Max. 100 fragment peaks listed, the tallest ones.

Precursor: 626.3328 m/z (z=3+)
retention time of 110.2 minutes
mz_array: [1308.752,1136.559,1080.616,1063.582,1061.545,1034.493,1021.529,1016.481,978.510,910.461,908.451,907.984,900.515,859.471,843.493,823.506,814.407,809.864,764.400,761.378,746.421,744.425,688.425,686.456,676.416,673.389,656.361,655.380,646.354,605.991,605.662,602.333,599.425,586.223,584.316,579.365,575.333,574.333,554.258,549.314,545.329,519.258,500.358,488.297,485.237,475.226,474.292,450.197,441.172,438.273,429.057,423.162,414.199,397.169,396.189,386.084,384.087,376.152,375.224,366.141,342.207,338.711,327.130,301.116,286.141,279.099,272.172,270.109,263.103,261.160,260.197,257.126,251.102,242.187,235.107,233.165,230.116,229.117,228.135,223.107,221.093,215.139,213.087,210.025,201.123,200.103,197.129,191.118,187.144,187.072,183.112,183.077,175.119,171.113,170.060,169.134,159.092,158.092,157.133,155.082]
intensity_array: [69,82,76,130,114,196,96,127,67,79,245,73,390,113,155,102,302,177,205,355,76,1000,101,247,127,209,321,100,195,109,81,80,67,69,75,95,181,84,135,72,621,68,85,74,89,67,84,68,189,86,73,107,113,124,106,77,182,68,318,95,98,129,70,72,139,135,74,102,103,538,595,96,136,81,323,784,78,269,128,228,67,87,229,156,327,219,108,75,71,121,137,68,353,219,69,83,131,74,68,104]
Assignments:
| m/z | ion |
|---|---|
| 228.135 | int. LGG |
| 233.165 | a2 |
| 242.187 | y2-H2O |
| 257.126 | int. AQG |
| 260.197 | y2 |
| 261.160 | b2 |
| 270.109 | int. GPD |
| 286.141 | int. GLD |
| 327.130 | int. GGPD |
| 375.224 | y3 |
| 376.152 | int. PDY |
| 414.199 | int. QGLD |
| 545.329 | y5 |
| 574.333 | a7 |
| 584.316 | b7-H2O |
| 602.333 | b7 |
| 655.380 | y6-H2O |
| 656.361 | y6-NH3 |
| 673.389 | y6 |
| 744.425 | y7 |
| 814.407 | b9 |
| 843.493 | y8 |
| 900.515 | y9 |
| 1016.481 | b11-H2O |
| 1034.493 | b11 |
| 1063.582 | y10 |
Best candidate: IFLGGGGPDYGVAQGLDLK (confident, 99%)
Modifications: none
Formula: C86H133N21O26
Error: +1.9 ppm
Share of listed intensity explained: 42%
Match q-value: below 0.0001
Protein match: AAA+ ATPase domain-containing protein (SPO1934, Q5LS36)
Residues: 5-23
Neutral mass: 1875.977 Da

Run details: The study covers Alteromonas macleodii and Ruegeria pomeroyi DSS-3. The proteins had been digested by trypsin. Tandem mass spectra were obtained on Orbitrap Fusion.